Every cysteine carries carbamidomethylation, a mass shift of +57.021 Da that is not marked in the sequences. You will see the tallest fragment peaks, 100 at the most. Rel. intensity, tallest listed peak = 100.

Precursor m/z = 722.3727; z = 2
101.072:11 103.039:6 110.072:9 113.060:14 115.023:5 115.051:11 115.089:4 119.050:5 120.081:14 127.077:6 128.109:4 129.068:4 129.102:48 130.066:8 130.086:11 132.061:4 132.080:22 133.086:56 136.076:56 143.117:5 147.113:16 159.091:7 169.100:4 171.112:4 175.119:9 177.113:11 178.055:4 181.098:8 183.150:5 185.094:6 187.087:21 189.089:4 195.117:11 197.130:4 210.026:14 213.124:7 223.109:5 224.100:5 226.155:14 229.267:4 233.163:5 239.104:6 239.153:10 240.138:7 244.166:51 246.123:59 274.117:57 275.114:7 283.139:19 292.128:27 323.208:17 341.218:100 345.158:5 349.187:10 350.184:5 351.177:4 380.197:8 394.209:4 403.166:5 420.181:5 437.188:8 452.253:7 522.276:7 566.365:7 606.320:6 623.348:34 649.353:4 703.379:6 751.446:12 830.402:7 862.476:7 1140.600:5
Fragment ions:
- 147.113: y1 +K
- 244.166: y2 +P
- 341.218: y3 +P
- 623.348: y6 +PGQ
- 751.446: y7 +K
- 274.117: b2 +SW
- 129.102: y1-H2O
- 130.086: y1-NH3
- 226.155: y2-H2O
- 323.208: y3-H2O
- 452.253: y4-NH3
- 606.320: y6-NH3
- 862.476: y8-NH3
- 246.123: a2
- 283.139: internal PGQ
- 292.128: internal YQ
- 101.072: imm(Q)
- 136.076: imm(Y)
- 159.091: imm(W)
First choice: SWYQQKPGQPPK
Confidence in the match: 0.99
Mods: none; Chemical formula: C67H98N18O18; Precursor error: +0.1 ppm; Specificity: one end was not made by the enzyme; Order taken from the database: S1-W2, Y3-Q5, P7-Q9

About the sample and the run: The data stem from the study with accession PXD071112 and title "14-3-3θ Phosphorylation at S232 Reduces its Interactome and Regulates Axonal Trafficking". Organism: Mus musculus. Recorded for this sample: material: cerebral cortex; genotype: Cre control; sex: female; time: 3 months of age; extract: anti-14-3-3θ immunoprecipitation. Proteolysis was carried out with trypsin. The peptide ions were fragmented by HCD; the mass spectrometer was LTQ Orbitrap Velos.